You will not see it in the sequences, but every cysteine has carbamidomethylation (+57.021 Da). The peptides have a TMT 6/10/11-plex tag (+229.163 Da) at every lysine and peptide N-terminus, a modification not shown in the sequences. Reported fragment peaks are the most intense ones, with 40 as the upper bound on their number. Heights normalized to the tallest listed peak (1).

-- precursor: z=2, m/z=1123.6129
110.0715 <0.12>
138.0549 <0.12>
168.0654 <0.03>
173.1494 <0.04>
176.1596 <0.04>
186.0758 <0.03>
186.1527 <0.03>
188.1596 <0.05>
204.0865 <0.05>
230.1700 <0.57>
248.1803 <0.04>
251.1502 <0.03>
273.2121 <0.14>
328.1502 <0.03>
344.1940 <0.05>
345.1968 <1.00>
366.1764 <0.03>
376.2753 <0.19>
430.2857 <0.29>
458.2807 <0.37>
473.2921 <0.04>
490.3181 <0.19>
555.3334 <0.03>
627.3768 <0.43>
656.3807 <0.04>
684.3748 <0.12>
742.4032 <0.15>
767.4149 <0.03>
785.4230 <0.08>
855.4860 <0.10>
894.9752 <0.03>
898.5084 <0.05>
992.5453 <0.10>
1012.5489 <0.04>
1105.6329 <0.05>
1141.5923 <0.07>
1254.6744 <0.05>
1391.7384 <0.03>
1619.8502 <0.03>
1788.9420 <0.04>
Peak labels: 345.20: b1, 230.17: tag ion, 627.38: y3, 458.28: b2, 430.29: a2, 490.32: y2, 376.28: y1, 742.40: y4, 110.07: imm(H), 684.37: b4, 992.55: y6, 855.49: y5, 785.42: b5, 1141.59: b8, 898.51: b6, 1254.67: b9, 1105.63: y7, 656.38: a4, 1012.55: b7, 473.29: y2-NH3, 1788.94: y13, 555.33: b3, 328.15: internal-PET, 366.18: internal-HLD, 1619.85: b12, 1391.74: b10, 894.98: y13++, 767.41: b5-H2O, 251.15: internal-LH
Leading candidate: DLPETLNELHLDHNK 99%
Precursor error: +0.2 ppm; Explained intensity: 88%; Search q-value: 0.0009; Protein: Biglycan (BGN, P21810); Location: 226-240; Organism: Homo sapiens; Precursor neutral mass: 2245.211 Da; Order not shown by the fragments: none

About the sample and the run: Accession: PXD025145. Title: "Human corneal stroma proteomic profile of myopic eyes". Biological source: Homo sapiens. Lenticule stroma pooled, SDT lysis, FASP trypsin digestion, TMT labelling (6 channels), high-pH reversed-phase fractionation; nano-LC C18, Q Exactive positive mode, data-dependent top-10 HCD. The enzyme used for digestion was trypsin. The spectra come from Q Exactive, and fragmentation was by HCD.